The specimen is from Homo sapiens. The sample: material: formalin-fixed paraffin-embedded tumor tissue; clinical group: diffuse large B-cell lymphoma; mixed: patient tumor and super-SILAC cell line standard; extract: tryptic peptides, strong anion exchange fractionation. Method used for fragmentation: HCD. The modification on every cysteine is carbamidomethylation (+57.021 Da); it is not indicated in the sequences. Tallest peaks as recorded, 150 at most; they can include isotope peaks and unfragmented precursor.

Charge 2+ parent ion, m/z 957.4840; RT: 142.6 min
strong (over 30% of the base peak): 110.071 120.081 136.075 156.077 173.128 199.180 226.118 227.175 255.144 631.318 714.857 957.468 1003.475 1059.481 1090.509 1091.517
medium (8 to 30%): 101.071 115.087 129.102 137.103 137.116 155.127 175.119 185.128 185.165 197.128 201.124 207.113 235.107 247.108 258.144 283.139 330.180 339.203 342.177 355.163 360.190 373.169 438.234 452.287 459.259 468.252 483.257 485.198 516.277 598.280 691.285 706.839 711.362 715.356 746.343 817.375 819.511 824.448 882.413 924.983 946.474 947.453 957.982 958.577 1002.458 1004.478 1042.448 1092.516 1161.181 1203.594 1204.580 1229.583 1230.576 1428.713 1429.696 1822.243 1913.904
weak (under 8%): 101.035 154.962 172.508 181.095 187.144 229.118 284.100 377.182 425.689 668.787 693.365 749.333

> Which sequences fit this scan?
IIDSGPQLSGSLDYNVVH (99%)

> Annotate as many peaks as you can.
m/z 101.071: imm Q
m/z 110.071: imm H
m/z 136.075: imm Y
m/z 156.077: y1
m/z 173.128: internal-LS-CO
m/z 199.180: a2
m/z 201.124: internal-LS
m/z 226.118: internal-PQ
m/z 227.175: b2
m/z 229.118: internal-ID
m/z 255.144: y2
m/z 258.144: internal-LSG
m/z 283.139: internal-GPQ
m/z 339.203: internal-PQL
m/z 373.169: internal-IDSG
m/z 377.182: internal-YNV
m/z 468.252: y4
m/z 483.257: internal-PQLSG
m/z 631.318: y5
m/z 711.362: b7
m/z 714.857: y13 2+
m/z 715.356: y13 2+ iso1
m/z 746.343: y6
m/z 824.448: b8
m/z 1003.475: y9
m/z 1004.478: y9 iso1
m/z 1090.509: y10
m/z 1091.517: y10 iso1
m/z 1092.516: y10 iso2
m/z 1203.594: y11
m/z 1428.713: y13
m/z 1429.696: b14-NH3

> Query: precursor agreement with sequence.
Taking 957.4838 as the calculated m/z, the error equals +0.2 ppm.

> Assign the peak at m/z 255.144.
The signal at m/z 255.144 is annotated y2: the last 2 residues (VH), charge 1+.

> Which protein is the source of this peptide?
Protein FAM91A1 (FAM91A1, Q658Y4), residues 196 to 213.